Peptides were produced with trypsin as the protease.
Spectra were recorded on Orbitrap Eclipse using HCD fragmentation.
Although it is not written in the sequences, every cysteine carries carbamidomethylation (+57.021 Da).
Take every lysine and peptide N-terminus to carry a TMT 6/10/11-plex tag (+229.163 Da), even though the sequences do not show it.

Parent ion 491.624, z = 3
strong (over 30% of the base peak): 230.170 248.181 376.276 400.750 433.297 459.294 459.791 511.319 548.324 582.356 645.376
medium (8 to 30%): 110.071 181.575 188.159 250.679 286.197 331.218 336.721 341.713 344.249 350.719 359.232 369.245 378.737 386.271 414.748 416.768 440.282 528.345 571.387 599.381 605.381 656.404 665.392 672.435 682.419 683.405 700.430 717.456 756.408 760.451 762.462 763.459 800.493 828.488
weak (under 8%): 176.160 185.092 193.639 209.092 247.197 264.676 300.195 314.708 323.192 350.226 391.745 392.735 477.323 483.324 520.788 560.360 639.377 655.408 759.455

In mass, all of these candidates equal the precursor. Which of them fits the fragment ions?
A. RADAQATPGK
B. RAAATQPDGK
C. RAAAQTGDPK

Candidate B: RAAATQPDGK. Compare the matched b and y ions: 5 for A, 16 for B and 11 for C.

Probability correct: 99%
Annotation:
376.276,y1
433.297,y2
548.324,y3
645.376,y4
323.192,y4++
386.271,b1
193.639,b1++
528.345,b3
264.676,b3++
599.381,b4
300.195,b4++
700.430,b5
350.719,b5++
828.488,b6
414.748,b6++
520.788,b8++
756.408,y5-NH3
440.282,b2-NH3
511.319,b3-NH3
582.356,b4-NH3
682.419,b5-H2O
683.405,b5-NH3
341.713,b5-H2O++
571.387,a4
672.435,a5
800.493,a6
230.170,cleaved tag